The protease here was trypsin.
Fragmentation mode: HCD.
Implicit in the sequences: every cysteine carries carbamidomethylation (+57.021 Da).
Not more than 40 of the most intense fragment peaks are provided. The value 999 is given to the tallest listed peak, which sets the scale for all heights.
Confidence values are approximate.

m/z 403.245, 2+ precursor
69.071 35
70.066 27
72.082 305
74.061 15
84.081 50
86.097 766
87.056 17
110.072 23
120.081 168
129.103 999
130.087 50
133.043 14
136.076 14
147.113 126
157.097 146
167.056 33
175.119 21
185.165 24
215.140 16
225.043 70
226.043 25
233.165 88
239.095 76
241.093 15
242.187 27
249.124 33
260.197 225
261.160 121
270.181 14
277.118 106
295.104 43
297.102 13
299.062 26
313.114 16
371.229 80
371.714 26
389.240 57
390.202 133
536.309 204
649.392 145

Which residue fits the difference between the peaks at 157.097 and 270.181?
They sit 113.084 apart, and that matches leucine or isoleucine (L/I) (residue mass 113.084).

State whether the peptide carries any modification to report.
Modifications to report: none.

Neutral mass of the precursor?
804.475 Da. Working: subtract the proton mass 1.00728 from the m/z, then multiply by 2.

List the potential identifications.
GVIFELK, firm

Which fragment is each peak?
[(147.113, "y1 +K"), (260.197, "y2 +L"), (389.240, "y3 +E"), (536.309, "y4 +F"), (649.392, "y5 +I"), (157.097, "b2 +GV"), (270.181, "b3 +I"), (130.087, "y1-NH3"), (371.229, "y3-H2O"), (129.103, "a2"), (242.187, "a3"), (233.165, "int. IF-CO"), (249.124, "int. FE-CO"), (261.160, "int. IF"), (277.118, "int. FE"), (390.202, "int. IFE"), (72.082, "V immonium"), (84.081, "K-NH3 immonium"), (86.097, "L/I immonium"), (120.081, "F immonium")]

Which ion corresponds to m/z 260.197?
The ion y2 gives the peak at m/z 260.197; it corresponds to the last 2 residues (LK), charge 1+.